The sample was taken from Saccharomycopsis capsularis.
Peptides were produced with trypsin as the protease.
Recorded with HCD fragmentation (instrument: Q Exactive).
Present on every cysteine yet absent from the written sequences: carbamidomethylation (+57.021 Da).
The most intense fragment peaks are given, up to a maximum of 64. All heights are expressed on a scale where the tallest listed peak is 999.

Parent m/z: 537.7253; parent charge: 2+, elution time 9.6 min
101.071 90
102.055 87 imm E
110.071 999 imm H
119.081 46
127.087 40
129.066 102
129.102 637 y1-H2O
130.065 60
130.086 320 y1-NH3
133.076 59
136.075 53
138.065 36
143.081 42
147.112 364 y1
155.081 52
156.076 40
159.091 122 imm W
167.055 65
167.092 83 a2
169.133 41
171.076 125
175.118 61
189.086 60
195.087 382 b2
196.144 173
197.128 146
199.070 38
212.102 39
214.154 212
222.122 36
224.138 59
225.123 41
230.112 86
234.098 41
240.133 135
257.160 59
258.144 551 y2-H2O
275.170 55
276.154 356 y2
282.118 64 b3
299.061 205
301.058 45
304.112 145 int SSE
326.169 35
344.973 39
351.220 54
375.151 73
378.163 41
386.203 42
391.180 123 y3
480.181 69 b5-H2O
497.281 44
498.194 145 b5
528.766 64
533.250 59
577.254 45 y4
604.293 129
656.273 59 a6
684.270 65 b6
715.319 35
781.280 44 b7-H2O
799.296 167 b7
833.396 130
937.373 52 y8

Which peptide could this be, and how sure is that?
* HGSSEWN(deam)EK: 99%

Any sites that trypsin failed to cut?
The peptide contains none.

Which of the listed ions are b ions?
b2, b3, b5, b6 and b7.

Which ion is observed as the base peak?
That's imm H at m/z 110.071, in other words the immonium ion of histidine.